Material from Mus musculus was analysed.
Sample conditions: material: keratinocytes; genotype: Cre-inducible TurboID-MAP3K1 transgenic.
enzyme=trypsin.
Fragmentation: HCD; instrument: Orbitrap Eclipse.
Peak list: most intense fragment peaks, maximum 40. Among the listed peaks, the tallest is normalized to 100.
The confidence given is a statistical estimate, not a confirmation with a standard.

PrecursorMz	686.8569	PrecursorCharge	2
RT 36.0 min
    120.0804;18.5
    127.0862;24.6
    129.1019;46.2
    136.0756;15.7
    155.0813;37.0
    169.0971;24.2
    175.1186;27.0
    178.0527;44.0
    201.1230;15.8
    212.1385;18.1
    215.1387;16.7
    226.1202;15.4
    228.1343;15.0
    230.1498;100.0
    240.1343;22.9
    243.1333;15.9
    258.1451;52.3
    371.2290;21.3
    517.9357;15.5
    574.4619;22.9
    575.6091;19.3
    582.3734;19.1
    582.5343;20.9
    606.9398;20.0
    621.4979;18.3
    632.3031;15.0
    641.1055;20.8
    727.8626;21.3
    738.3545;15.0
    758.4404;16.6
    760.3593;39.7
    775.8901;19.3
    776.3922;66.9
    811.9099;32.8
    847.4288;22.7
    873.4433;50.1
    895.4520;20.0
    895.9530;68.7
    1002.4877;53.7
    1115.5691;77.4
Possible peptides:
1. [+57.0215]-SLLEIQQEEAR - 50%
Precursor neutral mass: 1371.699 Da
Peak labels: 175.1186 is y(1) | 230.1498 is a(2) | 240.1343 is b(2)-H2O | 258.1451 is b(2) | 371.2290 is b(3) | 632.3031 is y(5) | 760.3593 is y(6) | 873.4433 is y(7) | 1002.4877 is y(8) | 1115.5691 is y(9)